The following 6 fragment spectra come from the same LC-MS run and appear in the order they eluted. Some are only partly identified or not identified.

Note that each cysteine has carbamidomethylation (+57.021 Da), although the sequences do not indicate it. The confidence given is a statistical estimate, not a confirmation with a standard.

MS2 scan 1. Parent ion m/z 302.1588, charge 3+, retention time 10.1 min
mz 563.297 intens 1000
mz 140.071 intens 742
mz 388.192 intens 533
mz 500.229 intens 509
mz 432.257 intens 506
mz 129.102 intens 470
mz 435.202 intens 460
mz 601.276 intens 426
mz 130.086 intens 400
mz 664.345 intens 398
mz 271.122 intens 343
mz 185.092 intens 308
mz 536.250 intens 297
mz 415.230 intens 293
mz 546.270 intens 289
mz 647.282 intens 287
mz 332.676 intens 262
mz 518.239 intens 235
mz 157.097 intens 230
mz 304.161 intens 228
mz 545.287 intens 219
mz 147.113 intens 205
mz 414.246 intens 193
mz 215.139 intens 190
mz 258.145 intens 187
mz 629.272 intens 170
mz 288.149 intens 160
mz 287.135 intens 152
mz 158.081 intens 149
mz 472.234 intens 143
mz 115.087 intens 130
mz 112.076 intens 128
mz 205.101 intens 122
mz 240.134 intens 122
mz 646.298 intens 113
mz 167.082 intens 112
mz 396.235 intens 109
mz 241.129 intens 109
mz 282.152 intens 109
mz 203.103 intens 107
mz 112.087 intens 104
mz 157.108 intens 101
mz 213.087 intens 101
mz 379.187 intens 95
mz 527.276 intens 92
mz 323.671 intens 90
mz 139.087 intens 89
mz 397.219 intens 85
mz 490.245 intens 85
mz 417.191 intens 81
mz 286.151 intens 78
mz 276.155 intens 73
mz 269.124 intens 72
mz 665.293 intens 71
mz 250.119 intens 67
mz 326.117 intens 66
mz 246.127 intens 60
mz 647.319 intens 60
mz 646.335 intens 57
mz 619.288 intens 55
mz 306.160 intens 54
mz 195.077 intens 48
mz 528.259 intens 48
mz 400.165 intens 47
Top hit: KELEEEK
Conf.: medium, 65%
Not ruled out: another sequence or form (very low, 35%)
Explained peaks: [(129.10, "y1-18"), (130.09, "y1-17"), (147.11, "y1"), (203.10, "y3(2+)"), (240.13, "b2-18"), (258.15, "b2"), (276.16, "y2"), (647.32, "y5")]

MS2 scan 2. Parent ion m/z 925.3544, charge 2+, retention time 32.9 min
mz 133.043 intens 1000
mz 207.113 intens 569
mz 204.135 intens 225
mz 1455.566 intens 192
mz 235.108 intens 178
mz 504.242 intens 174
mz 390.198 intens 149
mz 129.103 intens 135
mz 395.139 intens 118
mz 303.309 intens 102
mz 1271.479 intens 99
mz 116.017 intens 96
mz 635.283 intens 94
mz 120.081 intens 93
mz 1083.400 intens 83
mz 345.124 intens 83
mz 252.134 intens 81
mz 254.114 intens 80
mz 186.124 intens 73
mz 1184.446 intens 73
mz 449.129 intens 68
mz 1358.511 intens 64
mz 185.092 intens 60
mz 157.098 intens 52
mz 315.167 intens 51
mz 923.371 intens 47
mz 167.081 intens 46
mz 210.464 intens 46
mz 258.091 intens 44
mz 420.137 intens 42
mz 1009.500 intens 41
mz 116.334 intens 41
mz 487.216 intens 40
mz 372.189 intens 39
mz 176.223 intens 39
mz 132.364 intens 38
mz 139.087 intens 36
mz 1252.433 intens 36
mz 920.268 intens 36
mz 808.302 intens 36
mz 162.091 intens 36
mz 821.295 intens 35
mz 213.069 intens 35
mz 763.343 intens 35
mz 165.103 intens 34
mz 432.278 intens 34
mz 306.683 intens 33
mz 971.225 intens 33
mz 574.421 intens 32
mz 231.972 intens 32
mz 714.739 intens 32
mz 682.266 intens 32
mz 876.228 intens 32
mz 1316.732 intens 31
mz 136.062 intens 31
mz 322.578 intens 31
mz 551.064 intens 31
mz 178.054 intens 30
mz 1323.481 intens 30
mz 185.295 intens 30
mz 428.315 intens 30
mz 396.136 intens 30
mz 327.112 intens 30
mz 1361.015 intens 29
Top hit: SFCPSSTCCQMNGEGK
Conf.: high, 99%
Not ruled out: none found
Mods: only the fixed ones; Precursor mass error: +2.3 ppm; Matched intensity: 74%; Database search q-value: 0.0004; Protein match: Aldehyde oxidase 3 (Aox3, G3X982); Species: Mus musculus; Stretches of unproven order: S1-F2, G13-E14, G15-K16
Explained peaks: [(120.08, "Imm-F"), (129.10, "y1-18"), (133.04, "Imm-C(cam)"), (157.10, "internal PS-28"), (167.08, "internal PS-18"), (185.09, "internal PS"), (186.12, "y2-18"), (204.14, "y2"), (207.11, "a2"), (235.11, "b2"), (258.09, "internal CP"), (315.17, "y3-18"), (327.11, "internal CPS-18"), (345.12, "internal CPS"), (372.19, "y4-18"), (390.20, "y4"), (395.14, "b3"), (420.14, "internal CQM"), (449.13, "internal CCQ"), (487.22, "y5-17"), (504.24, "y5"), (635.28, "y6"), (763.34, "y7"), (808.30, "y14(2+)"), (923.37, "y8"), (1083.40, "y9"), (1184.45, "y10"), (1271.48, "y11"), (1358.51, "y12"), (1455.57, "y13")]

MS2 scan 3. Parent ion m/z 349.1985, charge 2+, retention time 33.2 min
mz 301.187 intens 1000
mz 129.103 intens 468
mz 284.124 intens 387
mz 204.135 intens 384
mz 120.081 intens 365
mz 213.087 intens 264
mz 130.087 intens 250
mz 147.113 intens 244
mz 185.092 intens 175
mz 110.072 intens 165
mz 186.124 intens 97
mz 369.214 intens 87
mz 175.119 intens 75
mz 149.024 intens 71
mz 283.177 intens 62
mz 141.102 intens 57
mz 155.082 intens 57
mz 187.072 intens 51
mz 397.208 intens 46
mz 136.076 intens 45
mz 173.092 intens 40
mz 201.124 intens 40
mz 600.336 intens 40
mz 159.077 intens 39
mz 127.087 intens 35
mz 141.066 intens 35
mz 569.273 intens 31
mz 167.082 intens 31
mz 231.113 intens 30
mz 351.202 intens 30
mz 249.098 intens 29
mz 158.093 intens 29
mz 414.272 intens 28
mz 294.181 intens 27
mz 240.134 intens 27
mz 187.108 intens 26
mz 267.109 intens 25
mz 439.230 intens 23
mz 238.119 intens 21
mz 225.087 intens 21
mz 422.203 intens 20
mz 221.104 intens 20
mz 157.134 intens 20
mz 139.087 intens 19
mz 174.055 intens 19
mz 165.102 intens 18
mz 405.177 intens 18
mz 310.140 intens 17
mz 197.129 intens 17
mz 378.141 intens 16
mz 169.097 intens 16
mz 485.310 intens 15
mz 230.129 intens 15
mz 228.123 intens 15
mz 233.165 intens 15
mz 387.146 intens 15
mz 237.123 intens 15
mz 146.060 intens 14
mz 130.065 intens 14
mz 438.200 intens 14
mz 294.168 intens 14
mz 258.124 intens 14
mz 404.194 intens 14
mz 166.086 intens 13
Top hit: DPAPLGK
Conf.: low, 50%
Not ruled out: DPALPGK (very low, 35%); another sequence or form (very low, 15%)
These differ by one swap of neighbours.
Explained peaks under the best match: [(129.10, "y1-18"), (130.09, "y1-17"), (147.11, "y1"), (185.09, "a2"), (186.12, "y2-18"), (187.11, "y2-17"), (204.14, "y2"), (213.09, "b2"), (284.12, "b3"), (414.27, "y4"), (485.31, "y5")]

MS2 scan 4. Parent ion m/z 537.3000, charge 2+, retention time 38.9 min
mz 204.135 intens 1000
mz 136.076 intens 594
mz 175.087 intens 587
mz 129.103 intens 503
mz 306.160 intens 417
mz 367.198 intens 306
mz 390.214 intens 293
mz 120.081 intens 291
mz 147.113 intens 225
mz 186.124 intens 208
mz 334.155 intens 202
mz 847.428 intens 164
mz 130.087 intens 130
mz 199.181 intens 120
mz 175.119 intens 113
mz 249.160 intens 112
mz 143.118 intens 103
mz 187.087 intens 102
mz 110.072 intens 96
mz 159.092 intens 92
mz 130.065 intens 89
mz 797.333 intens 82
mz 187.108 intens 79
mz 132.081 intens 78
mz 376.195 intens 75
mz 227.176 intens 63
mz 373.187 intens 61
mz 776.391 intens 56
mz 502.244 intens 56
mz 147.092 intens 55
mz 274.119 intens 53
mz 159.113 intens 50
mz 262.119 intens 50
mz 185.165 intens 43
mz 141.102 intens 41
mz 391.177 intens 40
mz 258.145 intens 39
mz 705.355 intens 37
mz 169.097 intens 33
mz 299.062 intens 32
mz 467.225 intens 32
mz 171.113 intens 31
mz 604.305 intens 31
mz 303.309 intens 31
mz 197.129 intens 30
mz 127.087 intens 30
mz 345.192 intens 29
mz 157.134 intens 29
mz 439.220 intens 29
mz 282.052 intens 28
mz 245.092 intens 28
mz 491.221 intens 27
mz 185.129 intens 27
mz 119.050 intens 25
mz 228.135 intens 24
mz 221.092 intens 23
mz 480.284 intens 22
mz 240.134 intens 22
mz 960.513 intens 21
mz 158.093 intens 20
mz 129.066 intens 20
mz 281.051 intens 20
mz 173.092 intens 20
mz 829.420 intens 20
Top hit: ILAATIDNSR
Conf.: fairly high, 90%
Not ruled out: none found
Mods: none; Precursor mass error: -2.1 ppm; Matched intensity: 10%; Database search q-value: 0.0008; Protein match: Keratin, type I cytoskeletal 15 (Krt15, Q61414); Species: Mus musculus; Stretches of unproven order: N8-S9
Explained peaks: [(158.09, "y1-17"), (175.12, "y1"), (199.18, "a2"), (227.18, "b2"), (376.20, "y3"), (491.22, "y4"), (604.31, "y5"), (705.36, "y6"), (776.39, "y7"), (829.42, "y8-18"), (847.43, "y8"), (960.51, "y9")]

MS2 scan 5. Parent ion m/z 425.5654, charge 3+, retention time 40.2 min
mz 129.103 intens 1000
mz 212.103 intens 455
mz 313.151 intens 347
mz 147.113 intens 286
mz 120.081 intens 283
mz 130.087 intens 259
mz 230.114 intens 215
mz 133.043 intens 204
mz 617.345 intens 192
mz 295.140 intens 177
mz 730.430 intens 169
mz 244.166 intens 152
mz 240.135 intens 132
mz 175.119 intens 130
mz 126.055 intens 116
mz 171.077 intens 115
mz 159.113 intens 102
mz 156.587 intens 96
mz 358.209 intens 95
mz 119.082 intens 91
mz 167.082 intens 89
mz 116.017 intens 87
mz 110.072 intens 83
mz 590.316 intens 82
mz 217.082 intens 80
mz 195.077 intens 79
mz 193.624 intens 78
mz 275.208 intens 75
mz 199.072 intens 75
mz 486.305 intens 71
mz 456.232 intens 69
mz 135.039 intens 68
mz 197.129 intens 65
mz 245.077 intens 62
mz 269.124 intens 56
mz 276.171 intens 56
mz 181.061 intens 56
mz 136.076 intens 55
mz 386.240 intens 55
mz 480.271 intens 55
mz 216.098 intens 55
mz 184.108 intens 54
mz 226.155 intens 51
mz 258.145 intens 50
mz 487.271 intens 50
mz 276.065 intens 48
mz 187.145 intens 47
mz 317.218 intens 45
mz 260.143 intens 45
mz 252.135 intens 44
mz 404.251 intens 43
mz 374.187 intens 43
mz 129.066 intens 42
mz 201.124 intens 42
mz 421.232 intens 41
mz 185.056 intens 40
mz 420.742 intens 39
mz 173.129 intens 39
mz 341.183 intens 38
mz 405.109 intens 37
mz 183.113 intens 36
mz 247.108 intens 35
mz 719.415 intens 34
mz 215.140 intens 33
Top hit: ESVTQIMKNPK
Conf.: high, 99%
Not ruled out: none found
Mods: none; Precursor mass error: +3.4 ppm; Matched intensity: 38%; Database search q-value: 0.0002; Protein match: Sphingosine-1-phosphate lyase 1 (Sgpl1, Q8R0X7); Species: Mus musculus; Stretches of unproven order: E1-S2, T4-Q5
Explained peaks: [(129.10, "y1-18"), (130.09, "y1-17"), (147.11, "y1"), (199.07, "b2-18"), (217.08, "b2"), (226.16, "y2-18"), (244.17, "y2"), (341.18, "y3-17"), (358.21, "y3"), (374.19, "internal MKN"), (421.23, "y7-17(2+)"), (480.27, "y8(2+)"), (486.31, "y4"), (487.27, "internal IMKN"), (617.35, "y5"), (730.43, "y6")]

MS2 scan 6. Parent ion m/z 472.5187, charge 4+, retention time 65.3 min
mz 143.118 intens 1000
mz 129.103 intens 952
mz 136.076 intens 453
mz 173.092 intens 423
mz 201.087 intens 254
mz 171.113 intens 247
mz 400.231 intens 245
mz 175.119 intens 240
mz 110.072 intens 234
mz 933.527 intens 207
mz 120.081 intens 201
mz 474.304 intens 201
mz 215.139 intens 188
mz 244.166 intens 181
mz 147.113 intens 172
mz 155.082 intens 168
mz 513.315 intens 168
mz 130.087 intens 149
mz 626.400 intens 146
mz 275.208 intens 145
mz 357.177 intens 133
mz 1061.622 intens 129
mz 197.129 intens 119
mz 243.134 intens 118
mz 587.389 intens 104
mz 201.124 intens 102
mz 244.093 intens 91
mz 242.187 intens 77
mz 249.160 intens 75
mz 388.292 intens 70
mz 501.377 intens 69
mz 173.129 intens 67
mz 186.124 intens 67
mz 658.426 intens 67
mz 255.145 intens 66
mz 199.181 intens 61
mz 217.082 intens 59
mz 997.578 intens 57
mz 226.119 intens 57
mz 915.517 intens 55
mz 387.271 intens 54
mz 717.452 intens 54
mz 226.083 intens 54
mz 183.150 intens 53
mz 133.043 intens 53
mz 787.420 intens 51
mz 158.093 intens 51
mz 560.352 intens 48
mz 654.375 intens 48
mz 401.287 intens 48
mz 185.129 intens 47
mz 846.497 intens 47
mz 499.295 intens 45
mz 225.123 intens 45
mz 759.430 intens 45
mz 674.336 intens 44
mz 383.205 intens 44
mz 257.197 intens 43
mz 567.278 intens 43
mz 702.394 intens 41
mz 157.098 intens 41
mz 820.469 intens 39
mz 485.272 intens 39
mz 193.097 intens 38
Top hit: AVAELENVKSESELLKK
Conf.: high, 99%
Not ruled out: none found
Mods: none; Precursor mass error: +5.1 ppm; Matched intensity: 40%; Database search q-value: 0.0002; Protein match: Centrosomal protein of 135 kDa (Cep135, Q6P5D4); Species: Mus musculus; Stretches of unproven order: A1-V2, A3-L5, E6-V8, S12-E13
Explained peaks: [(129.10, "y1-18"), (130.09, "y1-17"), (143.12, "a2"), (147.11, "y1"), (171.11, "b2"), (257.20, "y2-18"), (275.21, "y2"), (357.18, "internal LEN"), (388.29, "y3"), (501.38, "y4"), (702.39, "y12(2+)"), (717.45, "y6"), (846.50, "y7"), (915.52, "y8-18"), (933.53, "y8"), (1061.62, "y9")]
Further peaks fit a co-eluting peptide: KLAAQSCALSLVR, 3+, precursor 472.94. Ions: y1 175.12, b2 242.19, y3 387.27, y4 474.30, y5 587.39, y6 658.43

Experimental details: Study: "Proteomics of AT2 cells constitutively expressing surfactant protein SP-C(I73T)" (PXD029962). Organism of origin: Mus musculus. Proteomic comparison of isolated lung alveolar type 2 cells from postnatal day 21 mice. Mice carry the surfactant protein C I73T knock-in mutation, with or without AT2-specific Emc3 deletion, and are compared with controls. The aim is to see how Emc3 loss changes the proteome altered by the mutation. The proteins underwent trypsin digestion. MS instrument: Q Exactive HF | fragmentation: HCD.